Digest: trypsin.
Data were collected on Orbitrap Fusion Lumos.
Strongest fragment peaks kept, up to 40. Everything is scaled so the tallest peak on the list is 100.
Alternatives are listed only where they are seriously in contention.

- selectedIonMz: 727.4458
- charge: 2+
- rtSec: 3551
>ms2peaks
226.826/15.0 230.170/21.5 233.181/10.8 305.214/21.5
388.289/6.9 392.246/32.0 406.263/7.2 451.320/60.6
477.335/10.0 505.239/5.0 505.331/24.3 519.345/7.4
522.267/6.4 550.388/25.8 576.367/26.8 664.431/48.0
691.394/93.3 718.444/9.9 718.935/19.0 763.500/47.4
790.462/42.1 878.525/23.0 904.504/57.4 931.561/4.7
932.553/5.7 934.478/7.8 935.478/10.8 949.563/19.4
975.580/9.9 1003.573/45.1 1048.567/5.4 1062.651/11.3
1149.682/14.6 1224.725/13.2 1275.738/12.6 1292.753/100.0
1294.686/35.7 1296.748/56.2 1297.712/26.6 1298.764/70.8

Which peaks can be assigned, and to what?
y1+ +K(+304.21) = 451.320; y2+ +V = 550.388; y3+ +N = 664.431; y4+ +V = 763.500; y5+ +D = 878.525; y6+ +A = 949.563; y7+ +L = 1062.651; b1+ +(+304.21)-S = 392.246; b2+ +L = 505.331; b3+ +A = 576.367; b4+ +D = 691.394; b5+ +V = 790.462; b6+ +N = 904.504; b7+ +V = 1003.573; y6-H2O+ = 931.561; a2+ = 477.335; a7+ = 975.580; parent-H2O++ = 718.444; parent-NH3++ = 718.935; intact tag = 305.214

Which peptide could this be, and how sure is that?
(+304.21)-SLADVNVK(+304.21)
Chance of being right: 0.99
Next best: none found

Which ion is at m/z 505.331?
m/z 505.331 is labelled b2+, which refers to the first 2 residues (SL), charge 1+.

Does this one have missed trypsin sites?
Missed sites: 0.